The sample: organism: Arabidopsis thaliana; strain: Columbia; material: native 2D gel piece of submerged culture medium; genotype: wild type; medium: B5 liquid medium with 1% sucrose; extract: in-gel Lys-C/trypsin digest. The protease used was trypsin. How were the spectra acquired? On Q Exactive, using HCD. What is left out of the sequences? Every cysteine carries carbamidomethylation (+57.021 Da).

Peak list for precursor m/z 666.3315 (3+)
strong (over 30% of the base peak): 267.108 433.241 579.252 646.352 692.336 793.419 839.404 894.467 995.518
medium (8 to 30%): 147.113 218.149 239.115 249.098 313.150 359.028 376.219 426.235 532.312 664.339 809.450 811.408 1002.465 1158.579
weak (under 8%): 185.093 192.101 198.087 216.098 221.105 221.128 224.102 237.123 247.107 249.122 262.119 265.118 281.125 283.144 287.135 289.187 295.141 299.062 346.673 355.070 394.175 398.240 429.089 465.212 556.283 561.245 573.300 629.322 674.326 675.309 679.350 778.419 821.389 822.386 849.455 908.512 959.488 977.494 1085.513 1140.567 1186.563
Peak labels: 147.113 y1; 198.087 internal TN-H2O; 216.098 internal TN; 218.149 y2; 221.128 internal TF-CO; 224.102 b4-H2O 2+; 237.123 internal YT-CO; 239.115 a2; 247.107 internal YT-H2O; 249.098 b2-H2O; 249.122 internal TF; 262.119 internal FN; 265.118 internal YT; 267.108 b2; 281.125 b5-H2O 2+; 287.135 internal GSAA; 289.187 y3; 295.141 internal PTN-H2O; 313.150 internal PTN; 346.673 b6 2+; 376.219 y4; 426.235 internal PTNL; 433.241 y5; 465.212 b4; 532.312 y6; 561.245 b5-H2O; 573.300 internal PTNLF; 579.252 b5; 629.322 y7-NH3; 646.352 y7; 664.339 a6; 674.326 b6-H2O; 675.309 b6-NH3; 692.336 b6; 793.419 y8; 811.408 a7; 821.389 b7-H2O; 839.404 b7; 894.467 y9; 995.518 y10; 1002.465 b8; 1085.513 b9-H2O; 1140.567 y11-H2O; 1158.579 y11
Top candidate: HEPTNLFYTTFNVGSAAK
Confidence: secure, 99%
Elemental formula: C91H133N23O28 | Backbone bonds with an ion: 15 of 17 | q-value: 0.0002 | Observed mass: 1995.973 Da